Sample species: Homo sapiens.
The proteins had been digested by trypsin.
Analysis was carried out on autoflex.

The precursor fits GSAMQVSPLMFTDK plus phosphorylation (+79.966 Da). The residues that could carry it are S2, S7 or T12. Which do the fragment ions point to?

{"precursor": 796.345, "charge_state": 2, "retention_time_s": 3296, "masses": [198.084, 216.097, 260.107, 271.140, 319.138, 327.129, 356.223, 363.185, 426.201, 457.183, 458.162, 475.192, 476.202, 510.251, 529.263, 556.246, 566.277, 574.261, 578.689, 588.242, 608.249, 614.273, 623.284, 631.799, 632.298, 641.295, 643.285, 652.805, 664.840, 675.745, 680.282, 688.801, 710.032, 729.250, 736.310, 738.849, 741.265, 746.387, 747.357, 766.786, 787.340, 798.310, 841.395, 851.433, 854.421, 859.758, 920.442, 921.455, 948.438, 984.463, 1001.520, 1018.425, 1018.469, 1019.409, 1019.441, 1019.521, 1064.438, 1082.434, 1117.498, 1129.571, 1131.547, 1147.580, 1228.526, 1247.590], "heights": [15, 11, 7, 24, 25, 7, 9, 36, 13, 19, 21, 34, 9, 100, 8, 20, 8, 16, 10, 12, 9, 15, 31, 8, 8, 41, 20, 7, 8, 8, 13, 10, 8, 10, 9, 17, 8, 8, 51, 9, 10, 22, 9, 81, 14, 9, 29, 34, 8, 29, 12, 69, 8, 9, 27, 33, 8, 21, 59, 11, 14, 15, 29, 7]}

The evidence from b5 at 475.192, y8 at 1018.425 and y9 at 1117.498 fits S7 and not S2. Ion(s) y4 at 510.251, y5 at 641.295 and y7 at 851.433: match for S7, no match for T12. The site is S7: GSAMQVS[+79.9663]PLMFTDK.

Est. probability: 99%
Fragment annotation: 198.084 b3-H2O, 216.097 b3, 260.107 int(MQ), 363.185 y3, 457.183 b5-H2O, 458.162 b5-NH3, 475.192 b5, 510.251 y4, 556.246 b6-H2O, 574.261 b6, 614.273 y10-H2O++, 623.284 y10++, 641.295 y5, 643.285 b7-H3PO4, 680.282 y11-NH3++, 688.801 y11++, 741.265 b7, 747.357 parent-H3PO4++, 787.340 parent-H2O++, 851.433 y7, 920.442 y8-H3PO4, 984.463 b10-H3PO4, 1018.425 y8, 1019.521 y9-H3PO4, 1064.438 b10-H2O, 1082.434 b10, 1117.498 y9, 1131.547 b11-H3PO4, 1147.580 y10-H3PO4, 1228.526 y10-NH3